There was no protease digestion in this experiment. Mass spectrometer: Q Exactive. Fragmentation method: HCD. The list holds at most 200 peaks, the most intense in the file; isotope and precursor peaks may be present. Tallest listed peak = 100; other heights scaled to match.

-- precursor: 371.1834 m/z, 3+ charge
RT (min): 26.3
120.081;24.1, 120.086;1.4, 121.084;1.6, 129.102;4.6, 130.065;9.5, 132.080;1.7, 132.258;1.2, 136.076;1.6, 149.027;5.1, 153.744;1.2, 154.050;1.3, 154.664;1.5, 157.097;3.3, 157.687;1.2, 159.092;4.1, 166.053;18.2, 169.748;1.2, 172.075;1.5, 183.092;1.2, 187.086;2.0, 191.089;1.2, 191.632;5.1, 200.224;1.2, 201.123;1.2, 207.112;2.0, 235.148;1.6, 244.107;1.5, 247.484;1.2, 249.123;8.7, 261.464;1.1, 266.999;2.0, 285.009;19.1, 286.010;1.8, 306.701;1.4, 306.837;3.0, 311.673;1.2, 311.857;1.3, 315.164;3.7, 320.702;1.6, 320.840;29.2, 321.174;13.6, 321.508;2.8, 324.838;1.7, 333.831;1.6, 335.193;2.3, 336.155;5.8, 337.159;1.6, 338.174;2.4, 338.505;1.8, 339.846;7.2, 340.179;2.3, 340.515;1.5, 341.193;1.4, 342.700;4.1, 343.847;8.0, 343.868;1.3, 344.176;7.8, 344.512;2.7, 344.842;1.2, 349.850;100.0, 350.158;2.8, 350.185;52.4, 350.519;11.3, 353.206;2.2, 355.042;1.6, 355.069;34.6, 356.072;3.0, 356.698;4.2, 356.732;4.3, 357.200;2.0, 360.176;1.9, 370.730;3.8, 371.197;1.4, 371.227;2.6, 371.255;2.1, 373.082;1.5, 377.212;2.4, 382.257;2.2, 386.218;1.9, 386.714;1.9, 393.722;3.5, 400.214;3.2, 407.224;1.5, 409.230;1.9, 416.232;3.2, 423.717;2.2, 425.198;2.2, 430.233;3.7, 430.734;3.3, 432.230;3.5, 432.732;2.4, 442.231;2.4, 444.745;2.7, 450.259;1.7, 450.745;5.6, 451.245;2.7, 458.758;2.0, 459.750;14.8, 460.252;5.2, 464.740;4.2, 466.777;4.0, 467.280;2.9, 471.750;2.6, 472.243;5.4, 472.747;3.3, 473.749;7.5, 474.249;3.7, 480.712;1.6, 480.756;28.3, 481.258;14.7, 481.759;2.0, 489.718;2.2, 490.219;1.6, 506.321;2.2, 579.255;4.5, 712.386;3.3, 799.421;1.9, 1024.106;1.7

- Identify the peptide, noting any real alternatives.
  1. SPRKGWSFM[Oxidation]: firm, 98%

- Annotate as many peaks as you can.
  120.08 Imm-F, 121.08 Imm-F isotope, 157.10 a2, 159.09 Imm-W, 166.05 y1, 235.15 b4++, 249.12 y2-CH4SO, 336.16 y3-CH4SO, 337.16 y3-CH4SO isotope, 341.19 b3, 349.85 precursor-CH4SO+++, 350.19 precursor-CH4SO+++ isotope, 350.52 precursor-CH4SO+++ 2nd isotope, 356.70 b6++, 357.20 b6++ isotope, 400.21 b7++, 464.74 b8-H2O++, 473.75 b8++, 474.25 b8++ isotope, 579.26 y5-CH4SO, 712.39 b6, 799.42 b7

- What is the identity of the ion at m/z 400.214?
  m/z 400.214 is b7++: the first 7 residues (SPRKGWS), charge 2+.

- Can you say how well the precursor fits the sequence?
  Taking 371.1833 as the calculated m/z, the error equals +0.3 ppm.

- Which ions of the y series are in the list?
  y1.